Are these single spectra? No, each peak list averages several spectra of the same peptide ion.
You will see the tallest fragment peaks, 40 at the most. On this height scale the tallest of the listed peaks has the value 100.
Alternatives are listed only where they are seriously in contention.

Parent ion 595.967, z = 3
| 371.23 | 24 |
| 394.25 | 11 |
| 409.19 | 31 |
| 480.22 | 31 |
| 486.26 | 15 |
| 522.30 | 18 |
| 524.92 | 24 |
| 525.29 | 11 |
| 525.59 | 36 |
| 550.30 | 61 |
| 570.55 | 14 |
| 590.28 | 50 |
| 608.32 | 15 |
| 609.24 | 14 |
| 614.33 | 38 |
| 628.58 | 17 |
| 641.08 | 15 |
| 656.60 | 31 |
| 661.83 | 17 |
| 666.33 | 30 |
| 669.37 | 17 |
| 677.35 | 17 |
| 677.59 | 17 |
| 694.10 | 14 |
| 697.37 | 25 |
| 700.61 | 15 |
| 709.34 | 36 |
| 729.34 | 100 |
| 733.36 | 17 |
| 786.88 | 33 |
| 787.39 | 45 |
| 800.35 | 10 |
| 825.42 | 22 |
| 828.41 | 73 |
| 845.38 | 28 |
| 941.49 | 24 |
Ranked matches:
- VNHEVEHLVDQDVPR (confidence 0.99)
Modifications: none
Theoretical neutral mass: 1784.8806 Da
Backbone bonds with an ion: 8 of 14
Annotation: 371.23 [y3]; 486.26 [y4]; 614.33 [y5]; 729.34 [y6]; 828.41 [y7]; 941.49 [y8]; 786.88 [y13^2+]; 524.92 [y13^3+]; 480.22 [b4]; 845.38 [b7]; 709.34 [y12-18^2+]; 590.28 [p-17^3+]; 787.39 [y13^2+ M+1]

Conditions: The sample derives from Zea mays. Fragmentation used: CID.